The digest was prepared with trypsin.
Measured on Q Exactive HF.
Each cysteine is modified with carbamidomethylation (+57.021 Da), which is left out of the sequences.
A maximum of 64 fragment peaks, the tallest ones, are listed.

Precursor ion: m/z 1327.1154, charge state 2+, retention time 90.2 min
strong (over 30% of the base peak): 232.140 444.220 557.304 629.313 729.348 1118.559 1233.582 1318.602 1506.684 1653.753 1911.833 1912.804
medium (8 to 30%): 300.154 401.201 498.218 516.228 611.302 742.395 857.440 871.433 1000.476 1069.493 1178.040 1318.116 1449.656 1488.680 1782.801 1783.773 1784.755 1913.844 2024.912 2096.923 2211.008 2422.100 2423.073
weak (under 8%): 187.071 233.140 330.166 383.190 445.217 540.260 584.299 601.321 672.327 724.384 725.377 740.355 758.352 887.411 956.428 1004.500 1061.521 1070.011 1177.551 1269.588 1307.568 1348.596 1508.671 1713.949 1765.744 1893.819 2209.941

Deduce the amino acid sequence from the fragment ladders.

From precursor m/z 1327.1154 and charge 2+, the neutral mass comes to 2652.216 Da.

Series: y; read from: C-terminus; start: water plus a proton (19.018):
y2 232.140: +213.122 = a gap that fits G + R, or N + V (order open)
y4 444.220: +212.080 = a gap that fits D + P (order open)
y5 557.304: +113.084 = L/I
y6 672.327: +115.023 = D
y7 729.348: +57.021 = G
y8 857.440: +128.092 = K
y9 1004.500: +147.060 = F
y10 1061.521: +57.021 = G
y11 1118.559: +57.038 = G
y12 1233.582: +115.023 = D
y13 1348.596: +115.014 = D
y14 1449.656: +101.060 = T
y15 1506.684: +57.028 = G
y16 1653.753: +147.069 = F
y17 1782.801: +129.048 = E
y18 1911.833: +129.032 = E
y19 2024.912: +113.079 = L/I
The gap from the last y ion to the whole peptide (MH+) is 628.31, which corresponds to a stretch that the mass alone does not identify

b ions read from the N-terminal end; the starting point is a proton (1.007):
b? 187.071: +186.064 = a gap that fits W, or A + D, or E + G (order open)
b? 300.154: +113.083 = L/I
b? 401.201: +101.047 = T
b? 516.228: +115.027 = D
b? 629.313: +113.085 = L/I
b? 742.395: +113.082 = L/I
b? 871.433: +129.038 = E
b? 1000.476: +129.043 = E
b? 2096.923: +1096.447 = a stretch that the mass alone does not identify
b? 2422.100: +325.177 = a stretch that the mass alone does not identify
The gap from the last b ion to the whole peptide (MH+, less water) is 213.11, which corresponds to a gap that fits G + R, or N + V (order open)

That gives {186.064}LTDLLEEFGTDDGGFKGDL{212.080}{213.122}; these steps do not settle the rest. I and L are not distinguished.

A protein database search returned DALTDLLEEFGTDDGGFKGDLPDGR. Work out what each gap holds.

Gap 186.064 -> DA (186.064)
Gap 212.080 -> PD (212.080)
Gap 213.122 -> GR (213.123)
Calculated mass 2652.219 Da; observed 2652.216 Da.

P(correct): 99%
Fragment matches: y(2) at 232.140; y(4) at 444.220; y(5) at 557.304; y(6) at 672.327; y(7) at 729.348; y(8) at 857.440; y(9) at 1004.500; y(10) at 1061.521; y(11) at 1118.559; y(12) at 1233.582; y(13) at 1348.596; y(14) at 1449.656; y(15) at 1506.684; y(16) at 1653.753; y(17) at 1782.801; y(18) at 1911.833; y(18)²⁺ at 956.428; y(19) at 2024.912; y(20)²⁺ at 1069.493; y(22)²⁺ at 1177.551; y(24)²⁺ at 1269.588; b(2) at 187.071; b(3) at 300.154; b(4) at 401.201; b(5) at 516.228; b(6) at 629.313; b(7) at 742.395; b(8) at 871.433; b(9) at 1000.476; b(20) at 2096.923; b(23) at 2422.100; y(15)-H2O at 1488.680; y(17)-NH3 at 1765.744; y(18)-H2O at 1893.819; b(4)-H2O at 383.190; b(5)-H2O at 498.218; b(6)-H2O at 611.302; b(7)-H2O at 724.384; a(6) at 601.321; prec-H2O²⁺ at 1318.116; prec-NH3²⁺ at 1318.602; int LTD at 330.166